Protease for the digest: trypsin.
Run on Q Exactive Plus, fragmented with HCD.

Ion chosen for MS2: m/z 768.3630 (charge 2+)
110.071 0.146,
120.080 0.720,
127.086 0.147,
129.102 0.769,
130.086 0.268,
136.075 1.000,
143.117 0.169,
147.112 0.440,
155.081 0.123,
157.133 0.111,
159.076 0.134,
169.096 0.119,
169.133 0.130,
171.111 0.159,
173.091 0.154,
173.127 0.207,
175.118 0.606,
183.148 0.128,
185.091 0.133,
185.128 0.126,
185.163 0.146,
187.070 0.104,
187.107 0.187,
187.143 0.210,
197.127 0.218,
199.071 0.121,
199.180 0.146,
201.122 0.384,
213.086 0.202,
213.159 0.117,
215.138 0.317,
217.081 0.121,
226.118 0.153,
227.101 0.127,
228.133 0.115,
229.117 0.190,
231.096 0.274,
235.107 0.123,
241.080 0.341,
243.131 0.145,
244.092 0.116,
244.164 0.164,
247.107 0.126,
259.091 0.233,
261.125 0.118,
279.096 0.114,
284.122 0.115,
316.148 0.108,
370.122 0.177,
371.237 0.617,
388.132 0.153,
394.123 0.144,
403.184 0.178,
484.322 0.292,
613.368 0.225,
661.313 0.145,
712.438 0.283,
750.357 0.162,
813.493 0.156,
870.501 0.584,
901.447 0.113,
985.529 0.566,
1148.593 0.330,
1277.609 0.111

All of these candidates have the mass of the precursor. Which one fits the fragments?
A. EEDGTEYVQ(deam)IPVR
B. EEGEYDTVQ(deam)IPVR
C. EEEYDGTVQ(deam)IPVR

Answer C: EEEYDGTVQ(deam)IPVR.

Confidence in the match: 99%
Annotated peaks:
y(1) 175.118
y(3) 371.237
y(4) 484.322
y(5) 613.368
y(6) 712.438
y(7) 813.493
y(8) 870.501
y(9) 985.529
y(10) 1148.593
b(2) 259.091
b(3) 388.132
b(2)-H2O 241.080
b(3)-H2O 370.122
a(2) 231.096
imm(Y) 136.075